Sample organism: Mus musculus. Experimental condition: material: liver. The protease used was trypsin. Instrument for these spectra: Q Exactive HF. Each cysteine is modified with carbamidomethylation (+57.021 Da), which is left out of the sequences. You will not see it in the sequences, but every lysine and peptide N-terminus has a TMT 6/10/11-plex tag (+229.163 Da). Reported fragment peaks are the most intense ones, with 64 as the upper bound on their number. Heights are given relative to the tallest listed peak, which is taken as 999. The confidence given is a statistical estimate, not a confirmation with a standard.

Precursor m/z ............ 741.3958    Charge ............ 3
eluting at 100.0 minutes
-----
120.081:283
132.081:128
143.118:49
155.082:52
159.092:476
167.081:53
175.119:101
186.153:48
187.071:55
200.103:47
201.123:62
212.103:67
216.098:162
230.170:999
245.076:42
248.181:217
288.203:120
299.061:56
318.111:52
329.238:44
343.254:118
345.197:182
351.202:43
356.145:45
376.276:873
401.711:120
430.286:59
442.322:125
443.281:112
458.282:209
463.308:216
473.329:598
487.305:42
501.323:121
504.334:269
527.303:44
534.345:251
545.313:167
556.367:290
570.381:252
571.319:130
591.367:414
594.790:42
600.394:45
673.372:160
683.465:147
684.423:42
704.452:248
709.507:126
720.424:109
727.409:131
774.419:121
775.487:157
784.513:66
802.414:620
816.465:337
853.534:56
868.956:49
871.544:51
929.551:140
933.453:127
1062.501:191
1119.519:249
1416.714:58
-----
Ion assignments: whole tag (230.170), internal MEG (318.111), b1 (345.197), y1 (376.276), a2 (430.286), b2 (458.282), y2-17 (487.305), y2 (504.334), b3-18 (527.303), b3 (545.313), y3 (591.367), b4 (673.372), y4 (704.452), a5 (774.419), y5 (775.487), b5 (802.414), b6 (933.453), b7 (1062.501), b8 (1119.519)
Top candidate: DISQEMEGLSQALSQK
Est. probability: 0.99
Alternative assignments: none
Molecular formula: C88[13C]8H162N22[15N]2O33S
Precursor mass error: -0.5 ppm
Share of listed intensity explained: 47%
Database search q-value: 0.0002
Protein: Golgb1 protein (Golgb1, B2RWW2)
Protein positions: 857-872
Protein's organism: Mus musculus
Neutral mass: 2221.166 Da
Looks chimeric with: IASVTDIPEEFHVSLLTPTPNPK, charge 4, m/z 741.67; its peaks: y2 (473.329), b3 (501.323), b4 (600.394), y4 (684.423), b6 (816.465), b7 (929.551)